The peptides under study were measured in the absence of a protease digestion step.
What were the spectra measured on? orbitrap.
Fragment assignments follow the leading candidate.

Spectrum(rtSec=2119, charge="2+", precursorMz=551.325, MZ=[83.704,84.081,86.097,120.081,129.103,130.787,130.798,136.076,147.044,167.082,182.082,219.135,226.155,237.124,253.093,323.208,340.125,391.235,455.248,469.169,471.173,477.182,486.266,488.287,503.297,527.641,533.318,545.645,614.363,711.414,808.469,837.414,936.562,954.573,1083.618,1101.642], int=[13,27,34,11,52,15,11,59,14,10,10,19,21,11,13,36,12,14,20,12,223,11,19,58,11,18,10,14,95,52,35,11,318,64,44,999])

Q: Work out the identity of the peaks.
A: 391.24 = y3 +PKF, 488.29 = y4 +P, 486.27 = b4, 614.36 = b5 +K, 711.41 = b6 +P, 808.47 = b7 +P, 936.56 = b8 +K, 1101.64 = precursor, 323.21 = internal KPP, 84.08 = K-NH3 immonium, 120.08 = F immonium

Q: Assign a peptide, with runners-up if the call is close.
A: RTVEKPPKF - 99%

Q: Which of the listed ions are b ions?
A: b4, b5, b6, b7 and b8.

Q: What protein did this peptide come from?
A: Spectrin beta chain, erythrocytic (SPTB, P11277), residues 348 to 356 (other genes whose proteins hold it: 2).

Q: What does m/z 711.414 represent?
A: m/z: 711.414 | Ion: b6 | Description: the first 6 residues (RTVEKP), charge 1+